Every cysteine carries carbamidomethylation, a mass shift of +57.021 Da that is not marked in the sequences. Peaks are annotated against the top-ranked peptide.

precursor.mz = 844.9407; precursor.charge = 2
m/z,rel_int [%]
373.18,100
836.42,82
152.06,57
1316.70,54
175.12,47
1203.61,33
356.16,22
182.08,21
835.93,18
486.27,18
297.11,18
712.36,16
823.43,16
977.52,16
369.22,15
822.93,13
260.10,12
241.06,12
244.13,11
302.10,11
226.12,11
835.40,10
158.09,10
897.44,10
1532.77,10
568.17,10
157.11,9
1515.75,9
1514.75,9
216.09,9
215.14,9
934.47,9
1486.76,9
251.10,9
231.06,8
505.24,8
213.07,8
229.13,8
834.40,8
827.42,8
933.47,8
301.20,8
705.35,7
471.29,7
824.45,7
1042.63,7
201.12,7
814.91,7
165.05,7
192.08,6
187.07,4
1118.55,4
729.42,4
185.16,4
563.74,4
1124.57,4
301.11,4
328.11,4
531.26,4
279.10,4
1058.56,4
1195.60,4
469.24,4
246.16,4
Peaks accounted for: 175.12 is y1; 246.16 is y2; 977.52 is y9; 1203.61 is y11; 1316.70 is y12; 1532.77 is y14; 373.18 is b3; 486.27 is b4; 712.36 is b6; 897.44 is b8; 1124.57 is b10; 1195.60 is b11; 1514.75 is b14; 157.11 is y1-H2O; 158.09 is y1-NH3; 229.13 is y2-NH3; 1515.75 is y14-NH3; 356.16 is b3-NH3; 469.24 is b4-NH3; 1486.76 is a14; 835.93 is precursor-H2O++; 836.42 is precursor-NH3++
Suggested sequence: RTDLPEANLNATFAR
Confidence in the match: high, 99%
Other possibilities: none
Modifications: none
Molecular formula: C72H117N23O24
Calculated mass: 1687.8642 Da
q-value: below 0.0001
Protein: Protein HflC (hflC, Q5LTT2)
Protein positions: 169-183
Organism: Ruegeria pomeroyi
Precursor neutral mass: 1687.867 Da
Order taken from the database: T2-D3, P5-E6, A7-N8, L9-N10, T12-F13

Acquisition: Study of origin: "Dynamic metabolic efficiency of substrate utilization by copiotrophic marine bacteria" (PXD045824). Organisms in this study: Alteromonas macleodii and Ruegeria pomeroyi DSS-3. Conditions of this sample: strain: DSS-3; material: cells; medium: glucose + acetate. Digestion: trypsin. Instrument for these spectra: Orbitrap Fusion.